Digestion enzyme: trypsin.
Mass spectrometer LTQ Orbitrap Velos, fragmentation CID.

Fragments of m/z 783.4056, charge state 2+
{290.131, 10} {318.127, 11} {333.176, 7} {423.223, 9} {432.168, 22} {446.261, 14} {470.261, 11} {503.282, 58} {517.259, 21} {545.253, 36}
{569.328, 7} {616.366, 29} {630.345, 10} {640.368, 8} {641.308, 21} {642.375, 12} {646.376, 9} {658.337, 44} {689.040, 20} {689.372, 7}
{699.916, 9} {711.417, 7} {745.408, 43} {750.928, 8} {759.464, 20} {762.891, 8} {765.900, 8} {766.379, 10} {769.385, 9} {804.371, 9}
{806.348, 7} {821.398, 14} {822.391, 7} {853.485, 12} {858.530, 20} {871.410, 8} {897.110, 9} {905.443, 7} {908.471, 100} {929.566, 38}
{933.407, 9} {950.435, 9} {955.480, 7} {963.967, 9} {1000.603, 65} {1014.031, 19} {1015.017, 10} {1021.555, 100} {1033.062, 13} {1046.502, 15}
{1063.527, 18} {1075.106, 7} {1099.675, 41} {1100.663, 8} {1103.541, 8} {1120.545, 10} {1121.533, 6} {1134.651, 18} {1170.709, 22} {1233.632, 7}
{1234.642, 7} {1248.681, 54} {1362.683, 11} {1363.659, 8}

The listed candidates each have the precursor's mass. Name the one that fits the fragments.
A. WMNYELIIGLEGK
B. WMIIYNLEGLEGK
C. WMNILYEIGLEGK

WMNILYEIGLEGK, labeled C. The counts of b and y ions that match are 13 for A, 11 for B and 18 for C.

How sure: 99%
Fragment assignments: a2 (290.131), b2 (318.127), y3 (333.176), b3 (432.168), y4 (446.261), y5 (503.282), a4 (517.259), b4 (545.253), y6 (616.366), a5 (630.345), b5-NH3 (641.308), b5 (658.337), y7 (745.408), b6-NH3 (804.371), b6 (821.398), y8 (908.471), b7-NH3 (933.407), b7 (950.435), y9 (1021.555), b8-NH3 (1046.502), b8 (1063.527), b9 (1120.545), b10 (1233.632), b10 M+1 (1234.642), y11 (1248.681), b11 (1362.683)